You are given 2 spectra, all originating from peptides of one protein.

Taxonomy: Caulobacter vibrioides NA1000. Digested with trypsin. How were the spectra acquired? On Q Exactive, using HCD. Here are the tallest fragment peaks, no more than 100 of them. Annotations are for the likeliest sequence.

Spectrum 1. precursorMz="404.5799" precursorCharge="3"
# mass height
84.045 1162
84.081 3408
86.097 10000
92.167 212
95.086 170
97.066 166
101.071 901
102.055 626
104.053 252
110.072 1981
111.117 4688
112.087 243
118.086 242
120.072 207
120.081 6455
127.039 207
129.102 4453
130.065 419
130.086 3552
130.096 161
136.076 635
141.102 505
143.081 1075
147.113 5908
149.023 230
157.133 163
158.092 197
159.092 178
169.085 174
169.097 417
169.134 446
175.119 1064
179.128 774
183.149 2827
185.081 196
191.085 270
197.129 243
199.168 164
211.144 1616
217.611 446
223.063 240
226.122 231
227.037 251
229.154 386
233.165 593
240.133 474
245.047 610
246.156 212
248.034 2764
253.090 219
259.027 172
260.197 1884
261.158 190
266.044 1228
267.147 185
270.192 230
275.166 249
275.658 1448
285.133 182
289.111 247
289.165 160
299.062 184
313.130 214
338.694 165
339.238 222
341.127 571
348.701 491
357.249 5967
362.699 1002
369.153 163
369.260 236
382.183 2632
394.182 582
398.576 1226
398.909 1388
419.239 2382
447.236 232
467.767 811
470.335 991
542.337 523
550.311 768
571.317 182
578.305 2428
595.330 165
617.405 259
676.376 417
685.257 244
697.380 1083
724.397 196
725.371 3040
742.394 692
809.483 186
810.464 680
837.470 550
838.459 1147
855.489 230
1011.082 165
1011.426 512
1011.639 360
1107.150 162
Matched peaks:
  84.045 imm Q-NH3
  84.081 imm K-NH3
  86.097 imm L/I
  101.071 a1
  112.087 imm R-NH3
  120.081 imm F
  129.102 y1-H2O
  130.086 y1-NH3
  147.113 y1
  169.134 internal PV-CO
  179.128 y3++
  183.149 internal IP-CO
  197.129 internal PV
  211.144 internal IP
  233.165 internal FI-CO
  260.197 y2
  261.158 internal FI
  289.165 b5-H2O++
  339.238 y3-H2O
  357.249 y3
  362.699 b6-H2O++
  382.183 b3-NH3
  398.576 parent-H2O+++
  398.909 parent-H2O+++ isotope
  419.239 b7-H2O++
  467.767 b8-H2O++
  470.335 y4
  542.337 y9++
  578.305 b5-NH3
  595.330 b5
  617.405 y5
  725.371 b6-NH3
  742.394 b6
  837.470 b7-H2O
  838.459 b7-NH3
  855.489 b7
Assignment: QNRPVFIPLK, probability 99%

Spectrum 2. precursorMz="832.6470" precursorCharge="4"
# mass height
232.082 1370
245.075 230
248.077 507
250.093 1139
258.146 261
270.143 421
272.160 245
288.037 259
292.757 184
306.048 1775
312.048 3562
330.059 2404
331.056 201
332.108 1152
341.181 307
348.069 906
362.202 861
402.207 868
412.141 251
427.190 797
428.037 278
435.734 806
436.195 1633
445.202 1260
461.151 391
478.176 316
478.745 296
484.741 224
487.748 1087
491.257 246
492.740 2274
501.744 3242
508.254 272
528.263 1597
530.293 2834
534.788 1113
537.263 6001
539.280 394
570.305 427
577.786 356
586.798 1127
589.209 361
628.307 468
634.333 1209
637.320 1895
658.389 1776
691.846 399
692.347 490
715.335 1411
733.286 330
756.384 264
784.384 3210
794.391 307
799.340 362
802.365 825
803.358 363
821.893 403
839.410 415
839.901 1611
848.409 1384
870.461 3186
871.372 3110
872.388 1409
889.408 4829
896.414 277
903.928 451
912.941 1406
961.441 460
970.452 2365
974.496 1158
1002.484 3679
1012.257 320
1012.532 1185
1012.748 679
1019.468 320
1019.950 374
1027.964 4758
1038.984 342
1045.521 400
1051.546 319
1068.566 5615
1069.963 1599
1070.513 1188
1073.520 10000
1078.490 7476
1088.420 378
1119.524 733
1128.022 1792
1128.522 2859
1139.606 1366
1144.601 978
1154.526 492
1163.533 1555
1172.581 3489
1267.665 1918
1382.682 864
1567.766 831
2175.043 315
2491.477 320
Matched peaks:
  245.075 internal DE
  258.146 y2-NH3
  270.143 internal APT
  272.160 internal SLA
  332.108 internal TDD
  341.181 internal PDK
  362.202 y3
  402.207 b4
  435.734 y8++
  436.195 b9-H2O++
  445.202 b9++
  461.151 internal TDDE
  492.740 b10-H2O++
  501.744 b10++
  528.263 b11-H2O++
  530.293 y5
  534.788 y10++
  537.263 b11++
  539.280 internal PTPDK
  570.305 y11++
  577.786 b12-H2O++
  586.798 b12++
  628.307 b13-H2O++
  634.333 y13++
  637.320 b13++
  658.389 y6
  691.846 y14++
  692.347 y14++ isotope
  715.335 b7
  756.384 y7-NH3
  784.384 y16++
  802.365 b8
  839.410 y17-H2O++
  839.901 y17-NH3++
  848.409 y17++
  870.461 y8
  889.408 b9
  903.928 y18-H2O++
  912.941 y18++
  961.441 y19-H2O++
  970.452 y19++
  1002.484 b10
  1027.964 y20++
  1045.521 a11
  1051.546 y10-NH3
  1068.566 y10
  1069.963 y21-NH3++
  1073.520 b11
  1078.490 y21++
  1128.022 y22++
  1128.522 y22++ isotope
  1139.606 y11
  1154.526 y23-H2O++
  1163.533 y23++
  1172.581 b12
  1267.665 y13
  1382.682 y14
  1567.766 y16
Assignment: SGTRPSESSLAVTDDEQGQDGAAPTPDKPASQK, probability 99%

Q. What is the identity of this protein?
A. DegP/HtrA-family serine protease (CCNA_02846, A0A0H3CA51).

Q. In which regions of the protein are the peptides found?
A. SGTRPSESSLAVTDDEQGQDGAAPTPDKPASQK (400-432), QNRPVFIPLK (518-527).

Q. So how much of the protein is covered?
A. Residues covered: 43; residues in the protein: 530; coverage: 8%.